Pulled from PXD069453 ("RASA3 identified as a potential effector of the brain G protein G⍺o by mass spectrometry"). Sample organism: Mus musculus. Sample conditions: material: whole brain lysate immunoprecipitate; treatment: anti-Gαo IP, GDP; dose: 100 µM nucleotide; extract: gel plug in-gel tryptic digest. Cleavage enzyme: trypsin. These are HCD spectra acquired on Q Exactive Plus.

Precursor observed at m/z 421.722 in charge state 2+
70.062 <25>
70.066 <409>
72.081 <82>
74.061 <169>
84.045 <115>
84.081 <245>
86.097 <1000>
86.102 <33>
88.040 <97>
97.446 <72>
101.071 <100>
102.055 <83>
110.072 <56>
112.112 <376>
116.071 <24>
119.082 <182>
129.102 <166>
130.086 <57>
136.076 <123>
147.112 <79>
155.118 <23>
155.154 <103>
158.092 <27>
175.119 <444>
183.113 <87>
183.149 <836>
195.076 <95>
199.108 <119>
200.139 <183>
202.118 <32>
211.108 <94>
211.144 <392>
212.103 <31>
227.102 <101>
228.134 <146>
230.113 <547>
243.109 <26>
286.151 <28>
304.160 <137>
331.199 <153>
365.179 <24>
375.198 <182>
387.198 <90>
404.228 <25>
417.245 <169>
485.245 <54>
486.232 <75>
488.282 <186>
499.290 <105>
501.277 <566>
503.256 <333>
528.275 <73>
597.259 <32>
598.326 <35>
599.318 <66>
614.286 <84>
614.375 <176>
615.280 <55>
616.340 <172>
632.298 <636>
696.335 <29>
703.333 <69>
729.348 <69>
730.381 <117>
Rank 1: IPEAQER, 80%; else IPEQAER, 15%
Neutral mass: 841.429 Da
Marked peaks under the best match: 86.10 = imm L/I; 183.15 = a2; 632.30 = y5; 175.12 = y1; 70.07 = imm P; 211.14 = b2; 503.26 = y4; 304.16 = y2; 199.11 = internal PE-CO; 84.05 = imm E-H2O; 227.10 = internal PE; 101.07 = imm Q; 614.29 = y5-H2O; 102.06 = imm E; 486.23 = y4-NH3; 729.35 = y6; 485.25 = y4-H2O; 286.15 = y2-H2O; 158.09 = y1-NH3; 365.18 = y6 2+